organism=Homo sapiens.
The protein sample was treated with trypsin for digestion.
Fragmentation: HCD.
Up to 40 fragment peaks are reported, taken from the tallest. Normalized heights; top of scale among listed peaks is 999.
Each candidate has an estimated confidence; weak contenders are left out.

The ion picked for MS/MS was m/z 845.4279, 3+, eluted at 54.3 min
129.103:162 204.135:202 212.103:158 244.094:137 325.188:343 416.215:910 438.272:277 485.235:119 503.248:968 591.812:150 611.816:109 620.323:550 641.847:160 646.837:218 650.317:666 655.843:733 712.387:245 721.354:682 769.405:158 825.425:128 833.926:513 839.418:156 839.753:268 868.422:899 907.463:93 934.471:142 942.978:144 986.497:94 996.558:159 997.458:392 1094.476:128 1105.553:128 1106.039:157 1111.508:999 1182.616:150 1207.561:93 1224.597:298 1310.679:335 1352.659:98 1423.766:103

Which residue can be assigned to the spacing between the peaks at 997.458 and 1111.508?
Difference 114.050, in line with asparagine (N) (residue mass 114.043).

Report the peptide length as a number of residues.
Length: 23 residues.

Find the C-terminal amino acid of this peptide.
Lysine [K].

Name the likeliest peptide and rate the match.
* (+43.01)-N(+0.98)PLLKWTVGEGALNEFAFSPDGK, confident, 99%

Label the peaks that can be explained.
y_1-H2O (129.103), y_2 (204.135), int(NE) (244.094), y_4 (416.215), y_5-H2O (485.235), y_5 (503.248), b_10 2+ (591.812), b_11-NH3 2+ (611.816), b_11 2+ (620.323), b_12-H2O 2+ (646.837), y_6 (650.317), b_12 2+ (655.843), b_13 2+ (712.387), y_7 (721.354), b_14 2+ (769.405), b_15 2+ (833.926), prec-H2O 3+ (839.418), prec-NH3 3+ (839.753), y_8 (868.422), b_16 2+ (907.463), b_17-NH3 2+ (934.471), b_17 2+ (942.978), b_8 (996.558), y_9 (997.458), y_10-NH3 (1094.476), y_10 (1111.508), b_10 (1182.616), y_11-NH3 (1207.561), y_11 (1224.597), b_12 (1310.679), y_13 (1352.659), b_13 (1423.766)